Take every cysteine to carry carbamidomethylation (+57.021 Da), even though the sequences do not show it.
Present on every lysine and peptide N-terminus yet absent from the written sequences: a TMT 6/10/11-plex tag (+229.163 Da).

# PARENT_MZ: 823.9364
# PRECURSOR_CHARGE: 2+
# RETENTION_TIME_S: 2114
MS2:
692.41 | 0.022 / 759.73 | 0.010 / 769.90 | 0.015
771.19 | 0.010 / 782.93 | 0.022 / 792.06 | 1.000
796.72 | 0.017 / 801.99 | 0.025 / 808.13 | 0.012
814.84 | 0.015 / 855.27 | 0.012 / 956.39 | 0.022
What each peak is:
ion	m/z
y5	692.41
y7	956.39
b6	792.06
Candidate: GGTM(ox)VTYGGMAK
P(correct): 0.90
Modifications: oxidation on M4
Chemical formula: C65[13C]8H121N15[15N]2O21S2
Share of listed intensity explained: 88%
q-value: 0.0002
Stretches of unproven order: G1-V5, G8-K12

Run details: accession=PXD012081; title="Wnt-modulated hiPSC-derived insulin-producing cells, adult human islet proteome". The sample was taken from Homo sapiens. Recorded for this sample: run type: fraction series; material: hiPSC-derived pancreatic endocrine cells and adult pancreatic islets (mixed in TMT pool); extract: basic pH reversed-phase peptide fraction. The proteins were cleaved with trypsin. Recorded with CID fragmentation (instrument: Orbitrap Fusion). Fragment tolerance: 0.5 m/z.